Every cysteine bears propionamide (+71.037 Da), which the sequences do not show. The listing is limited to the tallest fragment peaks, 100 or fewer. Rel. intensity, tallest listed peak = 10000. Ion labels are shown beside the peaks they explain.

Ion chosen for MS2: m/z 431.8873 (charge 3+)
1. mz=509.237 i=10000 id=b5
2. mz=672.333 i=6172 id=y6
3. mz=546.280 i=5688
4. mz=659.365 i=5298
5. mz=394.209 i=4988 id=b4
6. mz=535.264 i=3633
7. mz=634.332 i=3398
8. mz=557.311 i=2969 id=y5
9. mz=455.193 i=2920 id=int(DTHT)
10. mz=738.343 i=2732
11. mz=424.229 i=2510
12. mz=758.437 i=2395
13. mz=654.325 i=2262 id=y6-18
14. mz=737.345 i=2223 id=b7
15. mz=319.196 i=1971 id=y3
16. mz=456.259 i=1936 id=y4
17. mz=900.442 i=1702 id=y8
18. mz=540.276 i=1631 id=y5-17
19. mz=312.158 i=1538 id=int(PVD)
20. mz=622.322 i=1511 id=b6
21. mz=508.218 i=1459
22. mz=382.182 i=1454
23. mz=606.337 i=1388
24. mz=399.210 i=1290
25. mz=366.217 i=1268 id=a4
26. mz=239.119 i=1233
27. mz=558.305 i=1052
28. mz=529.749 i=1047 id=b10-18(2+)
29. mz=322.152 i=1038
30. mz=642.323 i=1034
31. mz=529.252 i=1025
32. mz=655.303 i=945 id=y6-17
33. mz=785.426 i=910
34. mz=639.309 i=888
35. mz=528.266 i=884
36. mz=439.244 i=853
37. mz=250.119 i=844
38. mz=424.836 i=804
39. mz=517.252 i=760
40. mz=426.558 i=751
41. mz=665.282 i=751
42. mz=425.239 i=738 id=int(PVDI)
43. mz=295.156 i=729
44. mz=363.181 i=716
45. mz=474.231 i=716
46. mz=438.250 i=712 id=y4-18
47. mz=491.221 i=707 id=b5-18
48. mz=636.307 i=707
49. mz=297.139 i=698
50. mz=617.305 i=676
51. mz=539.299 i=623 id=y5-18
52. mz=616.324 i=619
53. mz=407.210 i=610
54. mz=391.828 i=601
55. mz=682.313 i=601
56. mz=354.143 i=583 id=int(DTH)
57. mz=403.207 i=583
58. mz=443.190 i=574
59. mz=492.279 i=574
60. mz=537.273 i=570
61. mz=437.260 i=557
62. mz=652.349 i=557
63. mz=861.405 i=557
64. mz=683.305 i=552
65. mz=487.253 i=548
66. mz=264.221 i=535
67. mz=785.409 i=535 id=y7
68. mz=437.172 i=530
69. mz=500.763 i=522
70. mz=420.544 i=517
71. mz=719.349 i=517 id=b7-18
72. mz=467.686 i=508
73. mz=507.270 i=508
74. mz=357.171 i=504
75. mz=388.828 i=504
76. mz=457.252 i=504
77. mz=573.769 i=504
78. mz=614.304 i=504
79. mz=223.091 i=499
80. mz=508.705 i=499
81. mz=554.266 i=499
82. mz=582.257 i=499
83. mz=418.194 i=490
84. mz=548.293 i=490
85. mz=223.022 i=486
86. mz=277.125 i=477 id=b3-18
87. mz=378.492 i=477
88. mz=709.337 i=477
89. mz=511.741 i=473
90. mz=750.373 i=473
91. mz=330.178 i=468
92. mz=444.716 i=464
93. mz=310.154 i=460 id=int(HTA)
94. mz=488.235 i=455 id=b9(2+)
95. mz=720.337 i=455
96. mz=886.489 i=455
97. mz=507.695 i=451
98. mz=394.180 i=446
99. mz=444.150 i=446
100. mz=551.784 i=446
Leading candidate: QS(-h2o)PVDIDTHTAK (0.80)
Measured neutral mass: 1292.640 Da

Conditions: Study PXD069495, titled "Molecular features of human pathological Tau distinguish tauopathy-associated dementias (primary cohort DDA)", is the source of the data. Sample: Homo sapiens. Recorded for this sample: material: cerebral cortex; clinical group: chronic traumatic encephalopathy; extract: sarkosyl-insoluble fraction. The proteins had been digested by trypsin. Data acquired on timsTOF Pro.